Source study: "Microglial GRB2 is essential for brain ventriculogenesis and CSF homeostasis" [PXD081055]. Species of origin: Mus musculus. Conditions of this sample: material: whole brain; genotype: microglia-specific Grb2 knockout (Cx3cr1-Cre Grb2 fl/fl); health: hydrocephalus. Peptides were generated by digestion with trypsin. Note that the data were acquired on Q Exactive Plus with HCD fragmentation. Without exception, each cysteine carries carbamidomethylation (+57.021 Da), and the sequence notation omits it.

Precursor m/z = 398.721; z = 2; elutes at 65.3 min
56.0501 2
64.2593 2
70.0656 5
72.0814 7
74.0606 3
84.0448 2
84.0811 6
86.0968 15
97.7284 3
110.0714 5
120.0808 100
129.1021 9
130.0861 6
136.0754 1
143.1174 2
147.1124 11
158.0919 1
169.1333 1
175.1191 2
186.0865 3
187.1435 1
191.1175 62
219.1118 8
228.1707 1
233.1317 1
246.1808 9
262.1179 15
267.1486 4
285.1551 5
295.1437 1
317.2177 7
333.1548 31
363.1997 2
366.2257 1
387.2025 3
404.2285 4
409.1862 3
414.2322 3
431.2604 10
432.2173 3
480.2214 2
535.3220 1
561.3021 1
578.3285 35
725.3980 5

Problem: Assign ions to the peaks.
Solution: 120.0808 = F immonium; 191.1175 = a(2); 578.3285 = y(5); 333.1548 = int. FNA; 262.1179 = int. FN; 147.1124 = y(1); 431.2604 = y(4); 246.1808 = y(2); 129.1021 = y(1)-H2O; 219.1118 = b(2); 317.2177 = y(3); 72.0814 = V immonium; 130.0861 = y(1)-NH3; 84.0811 = K-NH3 immonium; 285.1551 = int. NAV; 725.3980 = y(6); 267.1486 = int. FF-CO; 186.0865 = int. NA; 409.1862 = int. FFN; 414.2322 = y(4)-NH3; 480.2214 = b(4); 363.1997 = y(6)^2; 561.3021 = y(5)-NH3; 295.1437 = int. FF; 228.1707 = y(2)-H2O; 158.0919 = int. NA-CO

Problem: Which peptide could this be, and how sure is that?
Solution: AFFNAVK
Match probability: 99%

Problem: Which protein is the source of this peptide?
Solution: Calcium-dependent secretion activator 1 (Cadps, Q80TJ1), residues 589 to 595.